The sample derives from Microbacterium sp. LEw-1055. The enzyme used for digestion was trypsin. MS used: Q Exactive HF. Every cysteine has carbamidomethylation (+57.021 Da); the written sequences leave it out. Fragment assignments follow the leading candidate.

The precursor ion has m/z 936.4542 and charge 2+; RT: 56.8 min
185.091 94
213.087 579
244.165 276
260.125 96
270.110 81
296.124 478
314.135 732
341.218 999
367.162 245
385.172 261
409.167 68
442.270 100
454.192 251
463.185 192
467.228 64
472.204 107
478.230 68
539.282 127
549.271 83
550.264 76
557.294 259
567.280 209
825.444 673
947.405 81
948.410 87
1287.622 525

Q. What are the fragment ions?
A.
  244.165 y2 +PK
  341.218 y3 +P
  442.270 y4 +T
  825.444 y9
  1287.622 y13
  213.087 b2 +PD
  314.135 b3 +T
  385.172 b4 +A
  472.204 b5 +S
  296.124 b3-H2O
  367.162 b4-H2O
  454.192 b5-H2O
  567.280 b6-H2O
  185.091 a2
  260.125 TAS internal
  463.185 PSYD internal

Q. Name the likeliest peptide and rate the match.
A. PDTASLPSYDPSAGATPPK - almost certain, 99%

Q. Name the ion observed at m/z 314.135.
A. Peak at m/z 314.135, assigned b3: the first 3 residues (PDT), charge 1+.